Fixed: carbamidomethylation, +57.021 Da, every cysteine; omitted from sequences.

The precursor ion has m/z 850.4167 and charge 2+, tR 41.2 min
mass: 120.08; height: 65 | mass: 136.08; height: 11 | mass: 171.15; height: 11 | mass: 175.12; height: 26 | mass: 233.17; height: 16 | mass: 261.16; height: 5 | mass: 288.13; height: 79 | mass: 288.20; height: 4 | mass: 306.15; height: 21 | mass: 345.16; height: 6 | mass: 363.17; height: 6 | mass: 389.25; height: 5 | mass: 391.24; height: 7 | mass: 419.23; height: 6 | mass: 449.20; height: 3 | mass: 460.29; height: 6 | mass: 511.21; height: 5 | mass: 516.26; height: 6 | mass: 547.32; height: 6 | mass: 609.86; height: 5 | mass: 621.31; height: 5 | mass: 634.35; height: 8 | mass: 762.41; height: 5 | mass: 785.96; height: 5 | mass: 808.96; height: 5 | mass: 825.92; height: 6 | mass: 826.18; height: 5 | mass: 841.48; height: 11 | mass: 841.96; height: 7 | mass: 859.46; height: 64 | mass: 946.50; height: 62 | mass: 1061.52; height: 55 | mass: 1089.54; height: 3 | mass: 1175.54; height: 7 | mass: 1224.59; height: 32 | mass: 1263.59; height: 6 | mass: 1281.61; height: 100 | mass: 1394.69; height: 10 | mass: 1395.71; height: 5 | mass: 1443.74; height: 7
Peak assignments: 175.12: y1 +R, 389.25: y3 +TI, 460.29: y4 +A, 547.32: y5 +S, 634.35: y6 +S, 762.41: y7 +Q, 859.46: y8 +P, 946.50: y9 +S, 1061.52: y10 +D, 1224.59: y11 +Y, 1281.61: y12 +G, 1394.69: y13 +I, 306.15: b3 +GTF, 419.23: b4 +I, 1263.59: y12-H2O, 288.13: b3-H2O, 621.31: b6-H2O, 391.24: a4, 233.17: internal-FI-CO, 261.16: internal-FI, 449.20: internal-IGYD, 120.08: F immonium, 136.08: Y immonium
Suggested sequence: GTFIGYDSPQSSATIR
Estimated confidence: very strong, 99%
Molecular formula: C74H114N20O26
Monoisotopic mass: 1698.8213 Da
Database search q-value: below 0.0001
Observed mass: 1698.819 Da

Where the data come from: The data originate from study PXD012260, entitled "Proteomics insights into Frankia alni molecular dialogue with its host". The sample is from Frankia alni ACN14a. Conditions of this sample: strain: ACN14a. Proteolysis: trypsin. Note that the instrument was Q Exactive.